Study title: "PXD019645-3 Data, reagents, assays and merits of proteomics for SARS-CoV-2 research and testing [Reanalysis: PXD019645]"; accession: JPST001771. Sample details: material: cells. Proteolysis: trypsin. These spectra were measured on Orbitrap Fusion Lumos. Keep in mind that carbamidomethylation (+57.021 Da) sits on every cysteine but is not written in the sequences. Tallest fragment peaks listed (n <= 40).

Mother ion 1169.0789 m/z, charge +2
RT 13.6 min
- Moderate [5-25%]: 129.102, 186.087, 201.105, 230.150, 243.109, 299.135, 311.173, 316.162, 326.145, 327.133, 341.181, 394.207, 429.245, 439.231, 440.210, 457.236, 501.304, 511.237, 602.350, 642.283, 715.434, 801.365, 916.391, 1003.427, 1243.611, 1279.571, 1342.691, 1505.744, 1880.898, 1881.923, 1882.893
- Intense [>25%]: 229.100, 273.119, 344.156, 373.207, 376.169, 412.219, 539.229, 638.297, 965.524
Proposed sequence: TGNALPMFYVYDSYITKPEK
Reliability: confident, 99%
Modifications: none; Molecular formula: C109H161N23O32S; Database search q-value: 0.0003; Residues whose order the peaks leave open: T1-N3, P6-F8, Y11-D12, S13-Y14, P18-K20
Peak annotations: 129.102 (y1-H2O), 186.087 (int. NA), 201.105 (int. PM-CO), 229.100 (int. PM), 230.150 (int. TK), 243.109 (int. GNA), 273.119 (b3), 316.162 (a4), 326.145 (b4-H2O), 327.133 (b4-NH3), 344.156 (b4), 373.207 (y3), 376.169 (int. PMF), 429.245 (a5), 439.231 (b5-H2O), 440.210 (b5-NH3), 457.236 (b5), 501.304 (y4), 539.229 (int. PMFY), 602.350 (y5), 638.297 (int. PMFYV), 715.434 (y6), 801.365 (int. PMFYVY), 965.524 (y8), 1243.611 (y10), 1342.691 (y11), 1505.744 (y12), 1880.898 (y15)